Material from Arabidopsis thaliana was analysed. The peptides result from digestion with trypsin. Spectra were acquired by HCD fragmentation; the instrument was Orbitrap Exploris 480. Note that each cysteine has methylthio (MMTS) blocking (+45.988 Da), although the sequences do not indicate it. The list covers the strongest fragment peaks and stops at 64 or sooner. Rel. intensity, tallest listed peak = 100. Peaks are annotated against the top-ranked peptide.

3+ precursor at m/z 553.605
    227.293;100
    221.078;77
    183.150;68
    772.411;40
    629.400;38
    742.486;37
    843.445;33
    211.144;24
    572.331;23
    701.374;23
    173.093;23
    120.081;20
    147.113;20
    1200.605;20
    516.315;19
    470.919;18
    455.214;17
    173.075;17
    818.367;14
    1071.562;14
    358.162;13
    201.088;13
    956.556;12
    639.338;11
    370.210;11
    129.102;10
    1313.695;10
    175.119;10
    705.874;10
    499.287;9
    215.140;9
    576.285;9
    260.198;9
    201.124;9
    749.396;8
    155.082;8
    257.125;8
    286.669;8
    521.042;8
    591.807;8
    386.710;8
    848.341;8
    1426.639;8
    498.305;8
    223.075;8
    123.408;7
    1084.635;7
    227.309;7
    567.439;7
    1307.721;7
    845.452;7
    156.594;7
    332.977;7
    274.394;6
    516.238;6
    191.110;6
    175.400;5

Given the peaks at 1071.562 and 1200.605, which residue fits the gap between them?
Spacing 129.043 -> glutamate (E), residue mass 129.043.

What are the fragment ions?
120.081,immonium F
175.119,y1
221.078,a2
286.669,y4²⁺
358.162,internal LED
386.710,y6²⁺
455.214,internal PLED
470.919,y12³⁺
572.331,y4
639.338,internal PLEDLA
701.374,y5
705.874,y12²⁺
772.411,y6
843.445,y7
1071.562,y9
1200.605,y10
1313.695,y11

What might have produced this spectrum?
CVPLEDLAAEFHLR
Confidence: 0.99